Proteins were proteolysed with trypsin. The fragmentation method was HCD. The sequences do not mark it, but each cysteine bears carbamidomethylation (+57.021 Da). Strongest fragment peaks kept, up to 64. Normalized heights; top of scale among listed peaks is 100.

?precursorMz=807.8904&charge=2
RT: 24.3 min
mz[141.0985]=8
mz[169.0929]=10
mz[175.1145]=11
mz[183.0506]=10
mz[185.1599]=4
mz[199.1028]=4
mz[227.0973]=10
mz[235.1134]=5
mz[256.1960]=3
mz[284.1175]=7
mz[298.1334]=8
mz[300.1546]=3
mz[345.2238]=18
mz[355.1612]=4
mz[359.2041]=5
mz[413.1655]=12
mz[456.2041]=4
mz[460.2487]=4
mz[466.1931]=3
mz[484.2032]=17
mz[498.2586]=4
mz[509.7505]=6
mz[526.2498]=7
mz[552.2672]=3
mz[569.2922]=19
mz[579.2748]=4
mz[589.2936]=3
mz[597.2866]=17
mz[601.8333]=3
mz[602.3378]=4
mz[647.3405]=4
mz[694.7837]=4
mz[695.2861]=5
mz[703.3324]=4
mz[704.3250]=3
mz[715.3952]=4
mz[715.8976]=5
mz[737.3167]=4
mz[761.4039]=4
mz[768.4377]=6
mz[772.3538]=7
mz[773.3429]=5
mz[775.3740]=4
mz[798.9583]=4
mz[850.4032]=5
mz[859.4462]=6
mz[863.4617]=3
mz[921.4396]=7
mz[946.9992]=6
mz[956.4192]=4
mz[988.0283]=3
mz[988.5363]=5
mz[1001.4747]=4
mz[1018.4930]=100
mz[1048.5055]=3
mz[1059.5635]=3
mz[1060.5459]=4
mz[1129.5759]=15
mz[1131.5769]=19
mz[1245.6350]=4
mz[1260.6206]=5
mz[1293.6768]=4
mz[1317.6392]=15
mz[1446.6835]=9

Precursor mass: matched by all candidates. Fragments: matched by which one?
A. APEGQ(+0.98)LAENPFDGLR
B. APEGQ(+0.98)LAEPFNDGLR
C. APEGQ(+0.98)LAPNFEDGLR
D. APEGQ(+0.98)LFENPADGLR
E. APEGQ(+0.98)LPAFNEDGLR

APEGQ(+0.98)LPAFNEDGLR, labeled E. Matched b and y ions by option: 11 for A, 11 for B, 13 for C, 11 for D and 15 for E.

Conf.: very strong
Ion assignments:
ion	m/z
y3	345.2238
y4	460.2487
y5	589.2936
y6	703.3324
y7	850.4032
y8	921.4396
y9	1018.4930
y9++	509.7505
y10	1131.5769
y11	1260.6206
y12	1317.6392
y13	1446.6835
b4	355.1612
b5	484.2032
b6	597.2866
y9-NH3	1001.4747
b5-H2O	466.1931
b6-H2O	579.2748
a6	569.2922
int GQ(+0.98)L	300.1546
int PEGQ(+0.98)	413.1655
int PEGQ(+0.98)L	526.2498